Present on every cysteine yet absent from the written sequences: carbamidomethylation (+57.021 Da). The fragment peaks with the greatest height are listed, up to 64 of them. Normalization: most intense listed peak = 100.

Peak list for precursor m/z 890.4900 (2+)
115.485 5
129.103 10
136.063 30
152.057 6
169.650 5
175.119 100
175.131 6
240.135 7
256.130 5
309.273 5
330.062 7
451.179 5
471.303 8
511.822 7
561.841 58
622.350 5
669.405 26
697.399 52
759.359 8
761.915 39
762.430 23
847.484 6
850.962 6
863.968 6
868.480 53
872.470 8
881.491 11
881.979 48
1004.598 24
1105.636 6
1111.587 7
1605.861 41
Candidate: KEEAAETPVRPTPAKR
Probability: 90%
Other contenders: none found
Chemical formula: C76H130N24O25; Precursor error: +0.9 ppm; Intensity explained: 67%; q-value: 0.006; From protein: PH domain-containing protein (NCU00935, Q7SFB2); Taxon: Neurospora crassa; Residues whose order the peaks leave open: K1-E2, A4-E6, P8-R10, P11-T12, P13-K15
Fragment annotation: 175.119 = y1+, 471.303 = y4+, 669.405 = y6+, 561.841 = y10++, 697.399 = y13++, 761.915 = y14++, 759.359 = b7+, 1605.861 = b15+, 1004.598 = y9-NH3+, 240.135 = b2-H2O+, 881.491 = p-H2O++, 881.979 = p-NH3++

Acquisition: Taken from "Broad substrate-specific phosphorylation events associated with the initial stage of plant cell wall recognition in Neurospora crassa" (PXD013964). Sample organism: Neurospora crassa. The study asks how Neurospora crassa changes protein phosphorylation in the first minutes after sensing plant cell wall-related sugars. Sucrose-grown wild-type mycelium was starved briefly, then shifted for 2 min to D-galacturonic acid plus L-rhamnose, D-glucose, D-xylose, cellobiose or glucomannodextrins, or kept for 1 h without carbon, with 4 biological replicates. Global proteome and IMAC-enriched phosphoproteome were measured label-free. Experimental condition: strain: FGSC 2489; genotype: wild type; medium: Vogel's salts, pre-grown on 2% sucrose; treatment: cellobiose; dose: 0.5%; time: 2 minute. Proteins were subjected to digestion with trypsin. The peptides were measured on Q Exactive.